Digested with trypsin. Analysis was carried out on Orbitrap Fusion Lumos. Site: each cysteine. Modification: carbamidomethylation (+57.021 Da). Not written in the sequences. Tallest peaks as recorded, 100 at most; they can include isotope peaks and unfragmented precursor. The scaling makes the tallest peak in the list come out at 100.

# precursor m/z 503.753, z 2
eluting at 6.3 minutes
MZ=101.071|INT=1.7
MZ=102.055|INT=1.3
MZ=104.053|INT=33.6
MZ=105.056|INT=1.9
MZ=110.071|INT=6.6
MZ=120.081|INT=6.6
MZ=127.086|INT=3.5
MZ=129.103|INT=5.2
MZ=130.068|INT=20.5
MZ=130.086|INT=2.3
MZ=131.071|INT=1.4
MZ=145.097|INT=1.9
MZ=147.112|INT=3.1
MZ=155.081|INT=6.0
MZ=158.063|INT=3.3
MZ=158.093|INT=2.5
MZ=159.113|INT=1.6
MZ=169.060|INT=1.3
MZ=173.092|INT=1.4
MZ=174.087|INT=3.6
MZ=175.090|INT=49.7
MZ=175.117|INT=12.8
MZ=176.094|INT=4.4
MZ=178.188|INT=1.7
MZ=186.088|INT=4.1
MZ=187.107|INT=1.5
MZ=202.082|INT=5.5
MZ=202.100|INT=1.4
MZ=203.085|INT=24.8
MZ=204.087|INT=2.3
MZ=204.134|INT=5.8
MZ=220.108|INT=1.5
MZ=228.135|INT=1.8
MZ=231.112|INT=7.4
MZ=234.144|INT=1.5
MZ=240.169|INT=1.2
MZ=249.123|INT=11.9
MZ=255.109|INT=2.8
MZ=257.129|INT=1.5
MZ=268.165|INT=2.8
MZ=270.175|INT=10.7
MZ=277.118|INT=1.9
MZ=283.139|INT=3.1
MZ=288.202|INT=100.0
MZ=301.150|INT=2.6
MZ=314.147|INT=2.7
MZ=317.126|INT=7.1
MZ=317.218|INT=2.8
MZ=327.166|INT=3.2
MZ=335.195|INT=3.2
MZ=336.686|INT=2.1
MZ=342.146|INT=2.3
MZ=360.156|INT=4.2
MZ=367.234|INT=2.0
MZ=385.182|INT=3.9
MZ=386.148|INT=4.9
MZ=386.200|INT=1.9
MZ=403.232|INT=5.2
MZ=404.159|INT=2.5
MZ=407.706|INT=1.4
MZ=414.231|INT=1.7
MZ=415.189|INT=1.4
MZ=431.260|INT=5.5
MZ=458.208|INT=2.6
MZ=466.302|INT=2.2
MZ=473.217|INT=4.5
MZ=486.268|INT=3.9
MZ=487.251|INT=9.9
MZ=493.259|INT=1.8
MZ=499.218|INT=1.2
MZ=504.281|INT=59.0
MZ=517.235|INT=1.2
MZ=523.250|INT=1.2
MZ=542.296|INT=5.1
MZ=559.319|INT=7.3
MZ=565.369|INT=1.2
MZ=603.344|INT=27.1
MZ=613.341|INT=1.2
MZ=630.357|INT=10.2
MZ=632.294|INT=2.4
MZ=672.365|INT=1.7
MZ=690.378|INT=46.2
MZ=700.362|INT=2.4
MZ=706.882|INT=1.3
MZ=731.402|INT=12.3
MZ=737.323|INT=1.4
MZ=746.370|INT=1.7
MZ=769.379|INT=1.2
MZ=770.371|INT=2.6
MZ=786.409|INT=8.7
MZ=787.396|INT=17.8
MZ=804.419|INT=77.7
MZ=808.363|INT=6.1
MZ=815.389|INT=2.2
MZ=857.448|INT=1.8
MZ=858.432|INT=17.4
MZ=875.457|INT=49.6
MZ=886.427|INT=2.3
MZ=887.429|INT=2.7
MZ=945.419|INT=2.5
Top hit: MANSVTDLR
P(correct): 99%
Elemental formula: C40H71N13O15S
Theoretical neutral mass: 1005.4913 Da
Share of listed intensity explained: 65%
Bonds covered: 7 of 8
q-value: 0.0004
Observed mass: 1005.491 Da
Matched peaks:
  104.05 immonium M
  105.06 immonium M isotope
  158.09 y1-NH3
  159.11 SV-CO internal
  174.09 NS-CO internal
  175.09 a2
  175.12 y1
  176.09 a2 isotope
  186.09 AN internal
  187.11 SV internal
  202.08 NS internal
  203.09 b2
  204.09 b2 isotope
  283.14 NSV-H2O internal
  288.20 y2
  301.15 NSV internal
  317.13 b3
  336.69 y6-H2O^2
  386.15 b4-H2O
  386.20 y3-NH3
  403.23 y3
  404.16 b4
  486.27 y4-H2O
  487.25 y4-NH3
  603.34 y5
  672.37 y6-H2O
  690.38 y6
  786.41 y7-H2O
  787.40 y7-NH3
  804.42 y7
  857.45 y8-H2O
  858.43 y8-NH3
  875.46 y8